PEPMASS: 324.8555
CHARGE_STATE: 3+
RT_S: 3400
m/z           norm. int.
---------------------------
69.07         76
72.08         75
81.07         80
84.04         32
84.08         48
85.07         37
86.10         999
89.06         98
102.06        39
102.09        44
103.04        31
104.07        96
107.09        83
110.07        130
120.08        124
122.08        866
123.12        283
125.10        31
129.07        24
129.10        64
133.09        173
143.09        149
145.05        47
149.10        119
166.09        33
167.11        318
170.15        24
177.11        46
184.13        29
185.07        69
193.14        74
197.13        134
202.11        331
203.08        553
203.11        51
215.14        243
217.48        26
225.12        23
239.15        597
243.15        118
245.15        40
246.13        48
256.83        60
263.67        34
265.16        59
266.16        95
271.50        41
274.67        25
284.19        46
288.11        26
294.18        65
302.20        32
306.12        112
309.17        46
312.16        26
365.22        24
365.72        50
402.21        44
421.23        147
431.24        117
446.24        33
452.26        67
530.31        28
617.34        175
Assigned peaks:
166.09  y1
294.18  y2
431.24  y3
530.31  y4
617.34  y5
309.17  y5^2
365.72  y6^2
421.23  y7-H2O^2
225.12  b2-H2O
215.14  a2
452.26  int. SVHK
72.08  imm. V
84.04  imm. E-H2O
84.08  imm. K-NH3
86.10  imm. L/I
102.06  imm. E
110.07  imm. H
120.08  imm. F
Interpretation: IEISVHKF 99%
Modifications: none; Calculated mass: 971.5440 Da; Precursor error: +0.7 ppm; Explained intensity: 31%; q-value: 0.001; Precursor neutral mass: 971.545 Da

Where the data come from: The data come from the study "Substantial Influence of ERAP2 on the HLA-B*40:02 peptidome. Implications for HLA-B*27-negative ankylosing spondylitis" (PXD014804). Sample organism: Homo sapiens. Recorded for this sample: strain: HMy2.C1R transfected with HLA-B*40:02; material: B lymphoblastoid cells; extract: HLA class I-bound peptides (W6/32 immunoaffinity, acid elution). Undigested sample; no protease applied. Setup: Q Exactive, HCD.